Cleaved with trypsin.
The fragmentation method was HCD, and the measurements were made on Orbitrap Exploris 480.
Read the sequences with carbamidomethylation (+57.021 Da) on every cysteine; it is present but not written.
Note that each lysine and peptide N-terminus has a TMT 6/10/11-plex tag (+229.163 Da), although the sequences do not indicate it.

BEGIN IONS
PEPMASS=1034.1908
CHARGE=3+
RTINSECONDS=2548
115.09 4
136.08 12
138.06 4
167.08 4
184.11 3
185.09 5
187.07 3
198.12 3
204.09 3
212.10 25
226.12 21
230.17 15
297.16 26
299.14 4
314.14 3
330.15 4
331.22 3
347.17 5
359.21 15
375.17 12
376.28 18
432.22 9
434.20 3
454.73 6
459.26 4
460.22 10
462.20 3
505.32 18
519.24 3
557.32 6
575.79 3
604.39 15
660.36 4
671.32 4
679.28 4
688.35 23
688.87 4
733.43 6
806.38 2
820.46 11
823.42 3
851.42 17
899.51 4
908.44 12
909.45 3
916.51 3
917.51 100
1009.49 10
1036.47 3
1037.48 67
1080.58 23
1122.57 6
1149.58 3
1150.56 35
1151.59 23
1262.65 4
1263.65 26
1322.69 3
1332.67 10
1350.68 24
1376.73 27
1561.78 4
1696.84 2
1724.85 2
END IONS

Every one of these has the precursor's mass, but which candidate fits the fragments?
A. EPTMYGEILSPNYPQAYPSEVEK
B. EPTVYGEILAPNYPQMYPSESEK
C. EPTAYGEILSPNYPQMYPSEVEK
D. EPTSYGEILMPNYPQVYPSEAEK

A, which is EPTMYGEILSPNYPQAYPSEVEK. Matches among the b and y ions: 20 for A, 5 for B, 10 for C and 9 for D.

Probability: 99%
Interpreted peaks: 136.08 [immonium Y] | 167.08 [internal-SP-H2O] | 184.11 [internal-PN-CO] | 185.09 [internal-SP] | 187.07 [internal-GE] | 198.12 [internal-PQ-CO] | 212.10 [internal-PN] | 226.12 [internal-PQ] | 230.17 [tag ion] | 297.16 [internal-PQA] | 299.14 [internal-SPN] | 314.14 [internal-PSE] | 330.15 [internal-PTM] | 331.22 [a1] | 359.21 [b1] | 375.17 [internal-PNY] | 376.28 [y1] | 459.26 [y6++] | 460.22 [internal-YPQA] | 462.20 [internal-SPNY] | 505.32 [y2] | 604.39 [y3] | 660.36 [a4] | 679.28 [internal-PTMYGE] | 688.35 [b4] | 688.87 [y10++] | 733.43 [y4] | 820.46 [y5] | 823.42 [a5] | 851.42 [b5] | 899.51 [y6-H2O] | 908.44 [b6] | 917.51 [y6] | 1009.49 [a7] | 1037.48 [b7] | 1080.58 [y7] | 1122.57 [a8] | 1150.56 [b8] | 1262.65 [y9-NH3] | 1263.65 [b9] | 1322.69 [a10] | 1332.67 [b10-H2O] | 1350.68 [b10] | 1376.73 [y10] | 1561.78 [b12] | 1696.84 [a13] | 1724.85 [b13]